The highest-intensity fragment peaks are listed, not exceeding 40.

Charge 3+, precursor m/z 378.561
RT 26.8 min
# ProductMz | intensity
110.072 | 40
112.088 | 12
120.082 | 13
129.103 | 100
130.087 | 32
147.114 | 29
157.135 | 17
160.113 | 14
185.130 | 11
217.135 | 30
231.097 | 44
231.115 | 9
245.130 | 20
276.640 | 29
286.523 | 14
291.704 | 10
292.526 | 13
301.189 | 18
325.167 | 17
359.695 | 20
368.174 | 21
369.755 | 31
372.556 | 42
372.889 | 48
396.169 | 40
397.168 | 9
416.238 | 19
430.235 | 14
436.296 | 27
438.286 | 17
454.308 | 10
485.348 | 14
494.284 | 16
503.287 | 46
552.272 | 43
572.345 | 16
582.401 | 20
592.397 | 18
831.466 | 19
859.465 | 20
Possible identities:
1) [Gln->pyro-Glu]-QFHRPPLKK (99%)
Chemical formula: C54H84N16O11; Matched intensity: 69%; Bond coverage: 6 of 8; Measured neutral mass: 1132.661 Da; Residues the ladder does not order: Q1-F2, P6-L7
Annotation:
147.114,y1 +K
485.348,y4 +PLK
582.401,y5 +P
291.704,y5²⁺
369.755,y6²⁺ +R
438.286,y7²⁺ +H
292.526,y7³⁺
396.169,b3 +[Gln->pyro-Glu]-QFH
552.272,b4 +R
276.640,b4²⁺
325.167,b5²⁺ +P
859.465,b7 +PL
430.235,b7²⁺
494.284,b8²⁺ +K
129.103,y1-H2O
130.087,y1-NH3
231.115,a2
368.174,a3
831.466,a7
372.556,precursor-H2O³⁺
372.889,precursor-NH3³⁺
436.296,int(PPLK)
110.072,imm(H)
112.088,imm(R-NH3)
120.082,imm(F)

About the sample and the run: Derived from Homo sapiens. Digestion protease: trypsin. Tandem mass spectra were obtained by HCD.